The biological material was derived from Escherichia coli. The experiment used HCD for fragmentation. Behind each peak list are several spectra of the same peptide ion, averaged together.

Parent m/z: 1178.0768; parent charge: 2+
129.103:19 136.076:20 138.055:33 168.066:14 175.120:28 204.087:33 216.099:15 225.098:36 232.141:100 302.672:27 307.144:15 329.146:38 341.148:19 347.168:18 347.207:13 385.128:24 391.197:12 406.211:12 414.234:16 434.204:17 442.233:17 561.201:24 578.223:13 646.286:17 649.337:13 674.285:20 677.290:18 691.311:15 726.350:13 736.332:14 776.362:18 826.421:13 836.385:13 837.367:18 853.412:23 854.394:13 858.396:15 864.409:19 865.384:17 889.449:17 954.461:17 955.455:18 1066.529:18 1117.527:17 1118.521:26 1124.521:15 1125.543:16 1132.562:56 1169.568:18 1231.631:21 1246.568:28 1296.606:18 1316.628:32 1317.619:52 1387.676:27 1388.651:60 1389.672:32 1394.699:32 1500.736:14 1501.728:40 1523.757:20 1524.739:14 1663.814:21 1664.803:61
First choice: VDNLFDKEYVGSVIVNESN[Deamidated]GR [secure]
Elemental formula: C102H159N27O37 | Explained intensity: 35% | Bond coverage: 14 of 20 | Species: Escherichia coli | Order taken from the database: V1-N3, F5-D6, G11-V13, N16-E17
Interpreted peaks: imm Y 136.076, y1 175.120, y2 232.141, b3 329.146, y3 347.168, int. FDK 391.197, a4 414.234, y4 434.204, b4 442.233, y6 677.290, y7 776.362, y15++ 826.421, y8 889.449, b9 1124.521, b9 13C 1125.543, y11 1132.562, precursor-NH3++ 1169.568, y12 1231.631, y13 1394.699, y14 1523.757, y14 13C 1524.739